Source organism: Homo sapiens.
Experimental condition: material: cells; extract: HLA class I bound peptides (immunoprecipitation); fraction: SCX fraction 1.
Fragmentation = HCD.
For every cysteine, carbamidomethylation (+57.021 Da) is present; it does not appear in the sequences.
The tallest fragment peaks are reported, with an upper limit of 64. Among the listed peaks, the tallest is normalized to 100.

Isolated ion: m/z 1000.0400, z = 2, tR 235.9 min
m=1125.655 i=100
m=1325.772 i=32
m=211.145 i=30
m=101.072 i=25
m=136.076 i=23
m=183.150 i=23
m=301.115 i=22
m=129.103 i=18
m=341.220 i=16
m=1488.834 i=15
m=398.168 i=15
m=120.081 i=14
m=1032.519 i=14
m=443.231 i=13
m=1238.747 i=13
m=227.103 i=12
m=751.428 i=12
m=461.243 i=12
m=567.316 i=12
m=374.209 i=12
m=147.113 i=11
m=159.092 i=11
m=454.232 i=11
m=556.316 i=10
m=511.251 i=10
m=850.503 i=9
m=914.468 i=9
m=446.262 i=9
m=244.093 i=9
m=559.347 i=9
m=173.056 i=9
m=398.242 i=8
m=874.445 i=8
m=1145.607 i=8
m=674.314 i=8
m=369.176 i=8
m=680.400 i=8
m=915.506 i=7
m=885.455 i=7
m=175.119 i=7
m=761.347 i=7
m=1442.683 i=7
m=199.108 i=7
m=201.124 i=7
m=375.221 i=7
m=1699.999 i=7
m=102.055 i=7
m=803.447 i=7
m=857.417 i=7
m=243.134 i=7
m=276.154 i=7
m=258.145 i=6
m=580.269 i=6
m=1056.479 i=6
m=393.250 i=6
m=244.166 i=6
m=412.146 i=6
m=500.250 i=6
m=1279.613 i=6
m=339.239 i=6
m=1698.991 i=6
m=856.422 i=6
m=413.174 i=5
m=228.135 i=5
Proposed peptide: GDQPLYSIPIENILAVEK
Probability correct: 99%
PTMs: none
Mass error: -1.0 ppm
Matched intensity: 69%
Bonds covered: 13 of 17
Measured neutral mass: 1998.065 Da
Order not shown by the fragments: G1-D2, P9-I10, E11-I13
Annotated peaks: 1125.66 y10, 1325.77 y12, 211.15 PL internal, 101.07 imm(Q), 136.08 imm(Y), 183.15 PL-CO internal, 301.12 b3, 129.10 y1-H2O, 341.22 NIL internal, 1488.83 y13, 398.17 b4, 1238.75 y11, 461.24 PLYS internal, 567.32 PIENI internal, 374.21 PLY internal, 147.11 y1, 454.23 DQPL internal, 511.25 b5, 446.26 y4, 244.09 DQ internal, 559.35 y5, 173.06 b2, 674.31 b6, 680.40 PIENIL internal, 915.51 y8, 761.35 b7, 201.12 SI internal, 375.22 y3, 1700.00 y15 M+1, 102.06 imm(E), 243.13 IE internal, 276.15 y2, 258.15 y2-H2O, 1698.99 y15, 856.42 b8-H2O, 228.14 NI internal